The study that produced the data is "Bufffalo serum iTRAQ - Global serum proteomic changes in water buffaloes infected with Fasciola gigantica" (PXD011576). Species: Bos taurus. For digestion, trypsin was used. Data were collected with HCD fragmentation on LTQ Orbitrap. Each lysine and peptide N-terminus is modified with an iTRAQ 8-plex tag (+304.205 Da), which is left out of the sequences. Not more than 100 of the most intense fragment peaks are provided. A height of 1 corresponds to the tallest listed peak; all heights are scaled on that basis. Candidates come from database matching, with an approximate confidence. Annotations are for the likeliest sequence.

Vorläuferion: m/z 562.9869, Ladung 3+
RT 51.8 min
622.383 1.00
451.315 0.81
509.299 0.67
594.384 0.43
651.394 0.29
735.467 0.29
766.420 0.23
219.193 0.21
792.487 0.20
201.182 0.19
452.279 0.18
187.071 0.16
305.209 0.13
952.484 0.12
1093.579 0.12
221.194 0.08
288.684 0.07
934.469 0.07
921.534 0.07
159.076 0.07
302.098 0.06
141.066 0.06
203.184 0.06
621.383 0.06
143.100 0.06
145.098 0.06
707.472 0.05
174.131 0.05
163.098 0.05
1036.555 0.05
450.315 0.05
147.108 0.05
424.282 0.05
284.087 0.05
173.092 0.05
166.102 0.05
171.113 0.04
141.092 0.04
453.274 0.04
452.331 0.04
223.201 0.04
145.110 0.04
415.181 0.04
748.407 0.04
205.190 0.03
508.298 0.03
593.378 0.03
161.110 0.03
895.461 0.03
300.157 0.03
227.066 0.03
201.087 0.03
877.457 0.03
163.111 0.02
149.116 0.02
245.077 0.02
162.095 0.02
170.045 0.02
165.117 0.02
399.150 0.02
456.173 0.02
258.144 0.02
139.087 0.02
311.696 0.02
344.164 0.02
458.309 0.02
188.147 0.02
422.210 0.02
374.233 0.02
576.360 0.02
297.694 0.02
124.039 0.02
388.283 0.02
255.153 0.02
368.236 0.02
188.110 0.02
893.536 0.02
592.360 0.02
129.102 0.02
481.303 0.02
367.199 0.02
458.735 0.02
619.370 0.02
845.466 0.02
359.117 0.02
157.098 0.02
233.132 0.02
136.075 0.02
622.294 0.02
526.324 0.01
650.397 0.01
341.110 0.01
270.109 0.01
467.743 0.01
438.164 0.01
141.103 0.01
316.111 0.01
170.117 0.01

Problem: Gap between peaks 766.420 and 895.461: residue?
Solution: Peak-to-peak difference 129.041; matches glutamate (E), residue mass 129.043.

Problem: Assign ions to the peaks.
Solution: 451.315 -> y_1, 651.394 -> y_3, 766.420 -> y_4, 895.461 -> y_5, 952.484 -> y_6, 452.279 -> b_1, 509.299 -> b_2, 622.383 -> b_3, 735.467 -> b_4, 792.487 -> b_5, 921.534 -> b_6, 1036.555 -> b_7, 1093.579 -> b_8, 576.360 -> y_2-H2O, 288.684 -> y_2-H2O²⁺, 748.407 -> y_4-H2O, 877.457 -> y_5-H2O, 934.469 -> y_6-H2O, 467.743 -> y_6-H2O²⁺, 424.282 -> a_1, 481.303 -> a_2, 707.472 -> a_4, 893.536 -> a_6, 159.076 -> GE-CO internal, 171.113 -> GL internal, 173.092 -> GE[+14.0157]-CO internal, 187.071 -> GE internal, 201.087 -> GE[+14.0157] internal, 227.066 -> ED-H2O internal, 245.077 -> ED internal, 284.087 -> GED-H2O internal, 302.098 -> GED internal, 316.111 -> DGE[+14.0157] internal, 359.117 -> GEDG internal, 415.181 -> LGED internal, 305.209 -> whole tag

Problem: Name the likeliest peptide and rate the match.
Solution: FGLLGEDGE[+14.0157]K
Conf.: highly likely, 90%
Competing matches: none

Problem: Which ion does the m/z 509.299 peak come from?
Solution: The peak at m/z 509.299 is b_2: the first 2 residues (FG), charge 1+.

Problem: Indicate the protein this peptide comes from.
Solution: Complement C4 (C4, P01030), residues 283 to 292 (other genes whose proteins hold it: 1).

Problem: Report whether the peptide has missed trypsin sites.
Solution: No missed cleavages.

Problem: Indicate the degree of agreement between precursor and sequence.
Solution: The calculated m/z comes out at 562.9889, for an error of -3.6 ppm.